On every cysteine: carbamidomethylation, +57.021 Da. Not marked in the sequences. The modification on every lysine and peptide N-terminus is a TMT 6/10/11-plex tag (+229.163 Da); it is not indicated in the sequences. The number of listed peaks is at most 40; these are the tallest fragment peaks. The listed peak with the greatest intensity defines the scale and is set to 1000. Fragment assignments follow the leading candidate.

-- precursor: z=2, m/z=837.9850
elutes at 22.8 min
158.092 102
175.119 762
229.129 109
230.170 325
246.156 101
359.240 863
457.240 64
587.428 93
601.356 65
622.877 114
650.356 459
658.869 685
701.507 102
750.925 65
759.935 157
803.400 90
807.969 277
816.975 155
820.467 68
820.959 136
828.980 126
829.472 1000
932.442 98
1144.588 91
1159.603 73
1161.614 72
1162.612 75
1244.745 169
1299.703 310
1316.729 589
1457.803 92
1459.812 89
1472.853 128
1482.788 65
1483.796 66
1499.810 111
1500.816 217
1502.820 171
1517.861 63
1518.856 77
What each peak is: y1-NH3 158.092, y1 175.119, y2-NH3 229.129, intact tag 230.170, y2 246.156, y3 359.240, y4-NH3 457.240, b1 587.428, b6 2+ 601.356, b7-NH3 2+ 650.356, b7 2+ 658.869, b9 2+ 750.925, y7 803.400, p-H2O 2+ 828.980, p-NH3 2+ 829.472, y8 932.442, b7-NH3 1299.703, b7 1316.729
Peptide call: KREQSNDIAR
Match confidence: 0.99
Calculated monoisotopic mass: 1673.9579 Da
Precursor mass error: -1.4 ppm
Matched intensity: 70%
Backbone bonds with an ion: 7 of 9
Protein match: Chromobox protein homolog 5 (Cbx5, Q61686)
Position in protein: 106-115
Species: Mus musculus
Measured neutral mass: 1673.955 Da
Order not shown by the fragments: Q4-N6

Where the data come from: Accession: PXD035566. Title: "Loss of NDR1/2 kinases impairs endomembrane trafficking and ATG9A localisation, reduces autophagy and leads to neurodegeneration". The sample originates from Mus musculus. Hippocampus lysis, trypsin digestion, TMT 10-plex labelling, pooling, C18 cleanup, sequential TiO2/Fe-NTA phosphoenrichment (flow-through for total proteome), high-pH reversed-phase fractionation; DDA on Orbitrap Eclipse with HCD MS2 or SPS MS3. Sample conditions: strain: C57BL/6J background; material: hippocampus; time: postnatal day 20; extract: total proteome (phospho-enrichment flow-through), high-pH reversed-phase fraction; tmt mix: 5 control and 5 Ndr1/2 double knockout hippocampi; fraction: high-pH fraction 4. Protease for the digest: trypsin. Spectra were acquired by HCD fragmentation; the instrument was Orbitrap Eclipse.